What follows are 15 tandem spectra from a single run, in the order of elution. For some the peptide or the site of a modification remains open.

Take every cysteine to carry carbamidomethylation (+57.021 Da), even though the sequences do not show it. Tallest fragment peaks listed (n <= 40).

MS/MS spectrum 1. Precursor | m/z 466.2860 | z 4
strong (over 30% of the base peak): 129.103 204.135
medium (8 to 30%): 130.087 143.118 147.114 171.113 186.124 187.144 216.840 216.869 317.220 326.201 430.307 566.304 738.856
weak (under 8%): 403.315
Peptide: no reliable match

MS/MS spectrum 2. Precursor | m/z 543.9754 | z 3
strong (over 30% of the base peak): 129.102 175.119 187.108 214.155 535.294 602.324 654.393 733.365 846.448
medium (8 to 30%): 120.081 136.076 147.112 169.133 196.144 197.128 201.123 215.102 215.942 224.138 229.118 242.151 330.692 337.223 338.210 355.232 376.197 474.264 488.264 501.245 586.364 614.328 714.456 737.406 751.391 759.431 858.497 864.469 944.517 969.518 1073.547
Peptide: RVLGLDLSDESLRR with an M+1 precursor
Match probability: 65%
Next best: something else, 35%
Fragment ions:
m/z 175.119: y1
m/z 330.692: y5^2+
m/z 488.264: y8^2+
m/z 602.324: y10^2+
m/z 654.393: b6
m/z 120.081: b2-NH3^2+

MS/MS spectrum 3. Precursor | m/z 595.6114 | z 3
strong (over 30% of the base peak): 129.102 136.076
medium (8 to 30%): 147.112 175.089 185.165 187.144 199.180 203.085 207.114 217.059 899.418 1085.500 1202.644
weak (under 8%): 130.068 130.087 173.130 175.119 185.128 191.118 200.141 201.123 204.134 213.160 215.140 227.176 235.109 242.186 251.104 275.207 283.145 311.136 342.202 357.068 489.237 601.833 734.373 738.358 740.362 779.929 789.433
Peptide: MAVSFYSVSDSDYKGK with an M+1 precursor
Match probability: 85%
Next best: something else, 15%
Molecular formula: C79H118N18O27S
Calculated mass: 1782.8135 Da
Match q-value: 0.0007
Organism: Streptococcus mutans
Residues the ladder does not order: M1-A2, V3-Y6, S7-V8, S9-K14
Fragment ions:
m/z 147.112: y1
m/z 204.134: y2
m/z 899.418: y8
m/z 1085.500: y10
m/z 203.085: b2
m/z 129.102: y1-H2O
m/z 130.087: y1-NH3
m/z 175.089: a2
m/z 136.076: imm. Y

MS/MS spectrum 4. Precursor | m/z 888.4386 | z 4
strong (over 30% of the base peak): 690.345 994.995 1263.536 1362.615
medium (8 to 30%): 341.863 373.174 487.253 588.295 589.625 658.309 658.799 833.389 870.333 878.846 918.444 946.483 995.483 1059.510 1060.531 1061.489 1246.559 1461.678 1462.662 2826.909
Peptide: KGDSVTTSGLDGQSVEGVSVGKVVSEENNSNNLSR with an M+1 precursor
Match probability: 90%
Next best: none found
Molecular formula: C143H241N45O60
Calculated mass: 3548.7190 Da
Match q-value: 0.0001
Organism: Streptococcus mutans
Residues the ladder does not order: K1-V5, T7-G9, G12-Q13, S14-V15, G17-K22, S25-E27, S30-R35
Fragment ions:
m/z 690.345: y6
m/z 918.444: y8
m/z 1263.536: y11
m/z 1362.615: y12
m/z 1461.678: y13
m/z 994.995: y19^2+
m/z 1059.510: y20^2+
m/z 487.253: b5
m/z 588.295: b6
m/z 833.389: b9
m/z 946.483: b10
m/z 1061.489: b11
m/z 1246.559: b13
m/z 658.309: b14-H2O^2+
m/z 658.799: b14-NH3^2+

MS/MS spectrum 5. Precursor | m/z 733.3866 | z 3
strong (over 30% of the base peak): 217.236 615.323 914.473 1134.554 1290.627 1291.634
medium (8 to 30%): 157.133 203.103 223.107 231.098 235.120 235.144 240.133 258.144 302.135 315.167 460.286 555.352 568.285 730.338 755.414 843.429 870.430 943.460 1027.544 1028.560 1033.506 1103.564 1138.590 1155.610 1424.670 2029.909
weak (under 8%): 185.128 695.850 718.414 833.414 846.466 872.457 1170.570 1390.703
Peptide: ALKIEGGCNVQLALDPHSFK with an M+1 precursor
Match probability: 90%
Next best: none found
Molecular formula: C97H157N27O29S
Calculated mass: 2196.1361 Da
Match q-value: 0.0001
Organism: Streptococcus mutans
Residues the ladder does not order: A1-L2, K3-E5, G6-N9, P16-K20
Fragment ions:
m/z 615.323: y5
m/z 730.338: y6
m/z 843.429: y7
m/z 914.473: y8
m/z 1027.544: y9
m/z 1155.610: y10
m/z 185.128: b2
m/z 555.352: b5
m/z 943.460: b9
m/z 1138.590: y10-NH3
m/z 157.133: a2

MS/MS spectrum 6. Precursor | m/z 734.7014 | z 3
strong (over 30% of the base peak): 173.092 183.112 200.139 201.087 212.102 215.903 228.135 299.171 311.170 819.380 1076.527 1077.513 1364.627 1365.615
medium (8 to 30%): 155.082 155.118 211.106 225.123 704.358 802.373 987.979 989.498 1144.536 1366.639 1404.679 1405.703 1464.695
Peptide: NLAQEELNTLSGIN[Deamidated]EENKGK
Match probability: 85%
Next best: something else, 15%
Molecular formula: C91H152N26O37
Calculated mass: 2201.0812 Da
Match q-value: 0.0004
Residues the ladder does not order: N1-L2, Q4-L7, N8-L10, G12-I13, E15-K20
Fragment ions:
m/z 704.358: y6
m/z 819.380: y7
m/z 989.498: y9
m/z 1076.527: y10
m/z 1404.679: y13
m/z 987.979: y18^2+
m/z 228.135: b2
m/z 299.171: b3
m/z 802.373: y7-NH3
m/z 211.106: b2-NH3
m/z 200.139: a2

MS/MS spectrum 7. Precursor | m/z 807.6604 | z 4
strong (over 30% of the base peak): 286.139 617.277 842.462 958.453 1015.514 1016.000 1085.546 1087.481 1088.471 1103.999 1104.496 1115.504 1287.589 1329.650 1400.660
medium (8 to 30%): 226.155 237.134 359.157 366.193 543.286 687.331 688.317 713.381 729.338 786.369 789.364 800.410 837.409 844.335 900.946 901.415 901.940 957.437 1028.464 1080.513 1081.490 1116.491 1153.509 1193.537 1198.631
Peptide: ADVLKSDIQDLLDSGVDIPKTDVTAPEEDK with an M+1 precursor
Match probability: 90%
Next best: none found
Molecular formula: C138H228N34O54
Calculated mass: 3225.6140 Da
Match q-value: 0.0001
Organism: Streptococcus mutans
Residues the ladder does not order: A1-V3, L4-I8, Q9-D10, S14-I18, P19-K20, T21-V23, P26-K30
Fragment ions:
m/z 617.277: y5
m/z 688.317: y6
m/z 789.364: y7
m/z 1104.496: y10
m/z 1329.650: y12
m/z 900.946: y17^2+
m/z 958.453: y18^2+
m/z 286.139: b3
m/z 842.462: b8
m/z 1085.546: b10
m/z 1198.631: b11
m/z 1087.481: y10-NH3
m/z 226.155: int. PK
m/z 359.157: int. DSGV

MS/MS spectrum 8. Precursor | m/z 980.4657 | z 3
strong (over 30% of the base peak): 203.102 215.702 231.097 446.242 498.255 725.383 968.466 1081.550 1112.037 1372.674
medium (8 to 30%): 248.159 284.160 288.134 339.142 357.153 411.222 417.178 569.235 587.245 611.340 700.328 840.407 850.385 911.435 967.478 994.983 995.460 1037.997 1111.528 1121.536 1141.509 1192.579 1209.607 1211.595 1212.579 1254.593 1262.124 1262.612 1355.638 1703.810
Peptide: TEWTSIFSGLDSDKYQIGAN[Deamidated]NISYTK
Match probability: 90%
Next best: TEWTSIFSGLDSDKYQIGANN[Deamidated]ISYTK, 5%
Localization is not certain.
Molecular formula: C131H195N31O46
Calculated mass: 2938.3872 Da
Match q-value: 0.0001
Residues the ladder does not order: T1-E2, S5-I6, S8-K14, T25-K26
Fragment ions, taking the likeliest candidate:
m/z 248.159: y2
m/z 411.222: y3
m/z 498.255: y4
m/z 611.340: y5
m/z 725.383: y6
m/z 840.407: y7
m/z 911.435: y8
m/z 968.466: y9
m/z 1081.550: y10
m/z 1209.607: y11
m/z 1372.674: y12
m/z 1037.997: y19^2+
m/z 1111.528: y20^2+
m/z 1211.595: y22^2+
m/z 1262.124: y23^2+
m/z 231.097: b2
m/z 417.178: b3
m/z 1192.579: y11-NH3
m/z 1355.638: y12-NH3
m/z 587.245: b5-H2O
m/z 700.328: b6-H2O
m/z 1212.579: b22-H2O^2+
m/z 203.102: a2
m/z 288.134: int. WT
m/z 1112.037: y20^2+ M+1

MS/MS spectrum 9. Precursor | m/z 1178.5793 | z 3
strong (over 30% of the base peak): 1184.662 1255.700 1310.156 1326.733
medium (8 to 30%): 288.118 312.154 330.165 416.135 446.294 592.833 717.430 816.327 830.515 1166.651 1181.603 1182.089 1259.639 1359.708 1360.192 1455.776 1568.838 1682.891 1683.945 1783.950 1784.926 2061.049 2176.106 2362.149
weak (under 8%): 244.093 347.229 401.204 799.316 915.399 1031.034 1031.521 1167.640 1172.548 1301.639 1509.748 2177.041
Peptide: ITDAN[Deamidated]GNEVTGVSVDNYTNLEAAPQEIRDVLSK
Match probability: 98%
Next best: none found
Molecular formula: C149H241N41O58
Calculated mass: 3532.7169 Da
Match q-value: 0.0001
Residues the ladder does not order: I1-D3, G6-E8, G11-V12, S13-V14, N16-Y17, P24-E26, R28-D29, L31-K33
Fragment ions:
m/z 347.229: y3
m/z 446.294: y4
m/z 717.430: y6
m/z 830.515: y7
m/z 1184.662: y10
m/z 592.833: y10^2+
m/z 1255.700: y11
m/z 1326.733: y12
m/z 1455.776: y13
m/z 1568.838: y14
m/z 1682.891: y15
m/z 1783.950: y16
m/z 2061.049: y18
m/z 1031.034: y18^2+
m/z 2176.106: y19
m/z 2362.149: y21
m/z 1181.603: y21^2+
m/z 1259.639: y23^2+
m/z 1310.156: y24^2+
m/z 1359.708: y25^2+
m/z 1509.748: y28^2+
m/z 330.165: b3
m/z 401.204: b4
m/z 816.327: b8
m/z 915.399: b9
m/z 1172.548: b12
m/z 1166.651: y10-H2O
m/z 1167.640: y10-NH3
m/z 1301.639: y24-NH3^2+
m/z 312.154: b3-H2O
m/z 799.316: b8-NH3
m/z 244.093: int. NE
m/z 288.118: int. TDA

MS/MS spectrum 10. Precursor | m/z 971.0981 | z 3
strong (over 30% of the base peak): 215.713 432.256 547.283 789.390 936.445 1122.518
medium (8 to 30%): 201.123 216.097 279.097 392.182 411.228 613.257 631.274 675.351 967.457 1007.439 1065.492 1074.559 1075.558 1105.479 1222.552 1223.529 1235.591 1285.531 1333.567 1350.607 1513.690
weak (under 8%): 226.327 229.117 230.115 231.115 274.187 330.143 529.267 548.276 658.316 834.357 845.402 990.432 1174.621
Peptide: GTGSNDVGYGVYDLYDLGEFNQN[Deamidated]GTVR
Match probability: 99%
Next best: none found
Molecular formula: C126H183N33O47
Calculated mass: 2910.2944 Da
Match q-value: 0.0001
Residues the ladder does not order: G1-G3, S4-V11, Y12-D13, Y15-D16, N21-Q22, G24-T25, V26-R27
Fragment ions:
m/z 274.187: y2
m/z 432.256: y4
m/z 547.283: y5
m/z 789.390: y7
m/z 936.445: y8
m/z 1065.492: y9
m/z 1122.518: y10
m/z 1235.591: y11
m/z 1513.690: y13
m/z 216.097: b3
m/z 1007.439: b11
m/z 1285.531: b13
m/z 529.267: y5-H2O
m/z 658.316: y6-NH3
m/z 1105.479: y10-NH3
m/z 613.257: b7-H2O
m/z 201.123: int. TV
m/z 229.117: int. DL
m/z 279.097: int. YD
m/z 392.182: int. YDL

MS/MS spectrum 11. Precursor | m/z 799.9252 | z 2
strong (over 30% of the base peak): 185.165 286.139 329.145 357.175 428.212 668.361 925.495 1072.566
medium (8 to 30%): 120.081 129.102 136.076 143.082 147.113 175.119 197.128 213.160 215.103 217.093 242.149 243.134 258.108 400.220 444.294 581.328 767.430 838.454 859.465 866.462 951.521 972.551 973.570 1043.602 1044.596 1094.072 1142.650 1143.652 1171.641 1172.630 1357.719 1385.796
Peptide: AAVDAVFSAVSSYLAK
Match probability: 99%
Next best: none found
Molecular formula: C73H115N17O23
Calculated mass: 1597.8352 Da
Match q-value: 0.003
Organism: Streptococcus mutans
Residues the ladder does not order: S8-A9, S12-A15
Fragment ions:
m/z 147.113: y1
m/z 581.328: y5
m/z 668.361: y6
m/z 767.430: y7
m/z 925.495: y9
m/z 1072.566: y10
m/z 1171.641: y11
m/z 143.082: b2
m/z 242.149: b3
m/z 357.175: b4
m/z 428.212: b5
m/z 129.102: y1-H2O
m/z 400.220: a5
m/z 215.103: int. VD
m/z 286.139: int. AVD
m/z 120.081: imm. F
m/z 136.076: imm. Y

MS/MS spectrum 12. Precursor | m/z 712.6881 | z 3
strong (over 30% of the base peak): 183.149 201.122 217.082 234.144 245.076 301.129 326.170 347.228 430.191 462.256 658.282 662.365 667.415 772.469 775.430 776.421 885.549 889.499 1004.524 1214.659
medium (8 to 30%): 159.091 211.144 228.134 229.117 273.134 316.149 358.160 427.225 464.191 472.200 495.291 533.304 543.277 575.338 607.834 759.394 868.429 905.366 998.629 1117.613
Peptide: unknown

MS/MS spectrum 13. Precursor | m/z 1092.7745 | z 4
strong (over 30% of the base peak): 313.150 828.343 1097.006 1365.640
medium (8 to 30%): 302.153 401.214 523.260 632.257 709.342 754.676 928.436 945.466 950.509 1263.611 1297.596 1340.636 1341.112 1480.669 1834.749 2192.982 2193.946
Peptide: SATNFEITVSNVPNTISGIMVPVWSDQN[Deamidated]GQDDIKWYNAR
Match probability: 30%
Next best: SATNFELTVSNVPNTISGIMVPVWSDQN[Deamidated]GQDDIKWYNAR, 30%; something else, 40%
The sequence fits with Ile and with Leu.
Fragment ions, taking the likeliest candidate:
m/z 523.260: y4
m/z 709.342: y5
m/z 950.509: y7
m/z 1365.640: y11
m/z 1480.669: y12
m/z 2192.982: y18
m/z 1097.006: y18^2+
m/z 1340.636: y23^2+
m/z 1263.611: b12
m/z 632.257: b6-H2O
m/z 945.466: b9-H2O
m/z 302.153: int. GIM
m/z 313.150: int. PNT

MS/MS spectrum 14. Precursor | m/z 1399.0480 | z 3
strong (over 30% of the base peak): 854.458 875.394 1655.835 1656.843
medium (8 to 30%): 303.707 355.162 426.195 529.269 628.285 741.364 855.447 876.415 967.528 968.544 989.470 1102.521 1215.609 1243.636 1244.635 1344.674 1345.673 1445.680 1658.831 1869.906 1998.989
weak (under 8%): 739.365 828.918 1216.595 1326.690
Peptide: FGNTHALILFETPQEALEAIEGGVPITELNIGSMAHSTGK with an M+2 precursor
Match probability: 90%
Next best: none found
Molecular formula: C186H294N48O60S
Calculated mass: 4192.1151 Da
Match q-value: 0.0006
Organism: Streptococcus mutans
Residues the ladder does not order: F1-A6, F10-E11, P13-V24, P25-I26, T27-E28, N30-I31, G32-A35, H36-K40
Fragment ions:
m/z 529.269: y5
m/z 875.394: y9
m/z 1102.521: y11
m/z 1215.609: y12
m/z 1445.680: y14
m/z 1655.835: y16
m/z 628.285: b6
m/z 741.364: b7
m/z 854.458: b8
m/z 967.528: b9
m/z 1243.636: b11
m/z 1344.674: b12
m/z 1326.690: b12-H2O
m/z 426.195: int. PQEA
m/z 1244.635: b11 M+1
m/z 1345.673: b12 M+1
m/z 1656.843: y16 M+1

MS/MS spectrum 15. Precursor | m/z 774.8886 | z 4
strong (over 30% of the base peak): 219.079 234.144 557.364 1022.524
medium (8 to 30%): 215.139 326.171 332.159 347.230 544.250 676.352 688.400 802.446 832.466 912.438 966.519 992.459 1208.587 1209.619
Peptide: SMIETLTDTPVELGIASEWGYNMPLLSK with an M+1 precursor
Match probability: 90%
Next best: none found
Molecular formula: C138H219N31O45S2
Calculated mass: 3094.5243 Da
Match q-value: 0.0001
Organism: Streptococcus mutans
Residues the ladder does not order: S1-M2, E4-T9, P10-W19, G20-Y21, P24-L25, S27-K28
Fragment ions:
m/z 234.144: y2
m/z 347.230: y3
m/z 557.364: y5
m/z 688.400: y6
m/z 802.446: y7
m/z 1022.524: y9
m/z 219.079: b2
m/z 332.159: b3
m/z 992.459: b9
m/z 544.250: b5-H2O
m/z 215.139: int. TL
m/z 326.171: int. PVE

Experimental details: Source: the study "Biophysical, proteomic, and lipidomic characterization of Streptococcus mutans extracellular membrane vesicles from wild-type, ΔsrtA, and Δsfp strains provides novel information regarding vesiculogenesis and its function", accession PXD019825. The sample under study is from Streptococcus mutans serotype C. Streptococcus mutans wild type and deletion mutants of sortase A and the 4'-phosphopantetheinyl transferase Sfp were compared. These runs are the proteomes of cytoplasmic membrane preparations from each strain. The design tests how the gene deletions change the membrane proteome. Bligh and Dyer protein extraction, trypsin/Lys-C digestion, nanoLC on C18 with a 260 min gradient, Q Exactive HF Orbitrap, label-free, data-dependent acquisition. Sample conditions: material: cytoplasmic membrane; medium: Terleckyj defined medium; genotype: srtA deletion. For digestion, trypsin was used. The instrument was Q Exactive HF.